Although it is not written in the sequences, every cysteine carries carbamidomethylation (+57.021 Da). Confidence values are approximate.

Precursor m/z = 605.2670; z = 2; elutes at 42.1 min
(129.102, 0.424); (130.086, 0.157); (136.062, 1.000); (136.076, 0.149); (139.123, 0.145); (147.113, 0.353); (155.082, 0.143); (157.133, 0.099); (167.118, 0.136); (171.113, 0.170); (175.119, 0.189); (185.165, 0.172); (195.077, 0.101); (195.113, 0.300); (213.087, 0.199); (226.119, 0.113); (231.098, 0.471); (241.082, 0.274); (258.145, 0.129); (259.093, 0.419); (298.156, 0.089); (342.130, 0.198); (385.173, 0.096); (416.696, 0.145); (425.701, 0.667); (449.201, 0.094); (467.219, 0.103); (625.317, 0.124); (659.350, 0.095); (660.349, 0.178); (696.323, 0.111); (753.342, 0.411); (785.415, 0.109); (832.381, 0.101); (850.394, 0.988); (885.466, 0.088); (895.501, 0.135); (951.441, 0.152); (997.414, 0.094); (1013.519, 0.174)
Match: EETPGTEW[Trp->Kynurenin]EK - 90%
Mass error: -0.2 ppm
Share of listed intensity explained: 58%
Backbone bonds with an ion: 5 of 9
Residues whose order the peaks leave open: T6-E9
Ion assignments:
  147.113 y_1 +K
  696.323 y_5
  753.342 y_6 +G
  850.394 y_7 +P
  425.701 y_7++
  951.441 y_8 +T
  259.093 b_2 +EE
  129.102 y_1-H2O
  130.086 y_1-NH3
  258.145 y_2-H2O
  449.201 y_3-NH3
  832.381 y_7-H2O
  416.696 y_7-H2O++
  467.219 y_8-H2O++
  241.082 b_2-H2O
  342.130 b_3-H2O
  231.098 a_2
  155.082 int(PG)
  385.173 int(ETPG)

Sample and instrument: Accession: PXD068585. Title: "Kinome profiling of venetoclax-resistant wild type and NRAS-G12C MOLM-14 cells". Source species: Homo sapiens. The protein sample was treated with trypsin for digestion. Instrument: Q Exactive HF, HCD.